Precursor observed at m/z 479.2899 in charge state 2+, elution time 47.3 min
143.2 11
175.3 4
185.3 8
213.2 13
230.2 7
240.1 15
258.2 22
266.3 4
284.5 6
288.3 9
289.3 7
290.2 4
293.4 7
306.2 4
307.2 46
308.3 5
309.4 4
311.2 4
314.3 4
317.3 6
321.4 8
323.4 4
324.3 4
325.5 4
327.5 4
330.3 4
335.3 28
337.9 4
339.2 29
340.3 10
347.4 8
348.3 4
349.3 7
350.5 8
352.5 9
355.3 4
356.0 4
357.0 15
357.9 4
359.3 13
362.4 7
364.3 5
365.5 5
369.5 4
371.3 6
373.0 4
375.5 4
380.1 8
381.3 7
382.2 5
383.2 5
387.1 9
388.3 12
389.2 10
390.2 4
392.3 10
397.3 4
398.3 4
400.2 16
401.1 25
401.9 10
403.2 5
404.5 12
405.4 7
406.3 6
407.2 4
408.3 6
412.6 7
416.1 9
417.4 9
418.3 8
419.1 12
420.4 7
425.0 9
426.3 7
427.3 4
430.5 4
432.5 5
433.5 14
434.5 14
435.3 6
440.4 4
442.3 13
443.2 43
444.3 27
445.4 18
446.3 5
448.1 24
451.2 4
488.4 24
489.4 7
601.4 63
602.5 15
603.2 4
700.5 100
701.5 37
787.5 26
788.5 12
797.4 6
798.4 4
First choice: (cam)-ISVLEALR 0.75
Peak annotations:
y2 288.3
y3 359.3
y4 488.4
y5 601.4
y6 700.5
y7 787.5
b2 258.2
b2-H2O 240.1
b3-H2O 339.2
a1 143.2
a2 230.2
y4 iso1 489.4
y5 iso1 602.5
y6 iso1 701.5
y7 iso1 788.5

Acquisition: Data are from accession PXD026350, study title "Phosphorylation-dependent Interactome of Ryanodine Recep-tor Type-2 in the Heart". The biological source of the sample is Mus musculus. Sample details: material: heart ventricle lysate; treatment: no antibody (beads only). The peptides result from digestion with trypsin. Instrument used: LTQ Orbitrap Discovery. Fragmentation used: CID. Fragment m/z values are accurate only to about 0.5.